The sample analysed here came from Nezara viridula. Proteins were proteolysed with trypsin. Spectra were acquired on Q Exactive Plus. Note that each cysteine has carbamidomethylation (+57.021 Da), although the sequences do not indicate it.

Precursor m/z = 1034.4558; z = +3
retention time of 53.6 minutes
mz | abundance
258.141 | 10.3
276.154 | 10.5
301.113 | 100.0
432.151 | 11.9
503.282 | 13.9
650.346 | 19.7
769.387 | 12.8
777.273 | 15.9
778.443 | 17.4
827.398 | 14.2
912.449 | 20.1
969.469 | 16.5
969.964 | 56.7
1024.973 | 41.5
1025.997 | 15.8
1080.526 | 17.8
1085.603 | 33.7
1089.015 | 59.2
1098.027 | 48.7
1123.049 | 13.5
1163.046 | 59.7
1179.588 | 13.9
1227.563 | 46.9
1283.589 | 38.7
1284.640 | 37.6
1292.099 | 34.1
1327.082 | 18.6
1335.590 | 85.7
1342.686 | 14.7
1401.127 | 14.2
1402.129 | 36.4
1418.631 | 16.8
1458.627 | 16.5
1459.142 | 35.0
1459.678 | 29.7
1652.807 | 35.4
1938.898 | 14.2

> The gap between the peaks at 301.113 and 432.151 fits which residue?
The spacing of 131.038 matches methionine (M), whose residue mass is 131.040.

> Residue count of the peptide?
The peptide has 27 residues.

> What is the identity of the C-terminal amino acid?
Residue: lysine (K).

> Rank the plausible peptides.
  NADMSEEMQQDAVDCATQALDKFNIEK	almost certain, 99%

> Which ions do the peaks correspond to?
y2 276.154, y4 503.282, y5 650.346, y6 778.443, y13^2+ 769.387, y14 1652.807, y17^2+ 969.469, y20^2+ 1163.046, y21^2+ 1227.563, y22^2+ 1292.099, y23^2+ 1335.590, y24^2+ 1401.127, y25^2+ 1458.627, b3 301.113, b4 432.151, b7 777.273, y2-18 258.141, y18-17^2+ 1024.973, y19-17^2+ 1089.015, y22-17^2+ 1283.589, y23-17^2+ 1327.082

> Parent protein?
Dynein light chain (NEZAVI_LOCUS2781, A0A9P0E3V5), residues 10 to 36.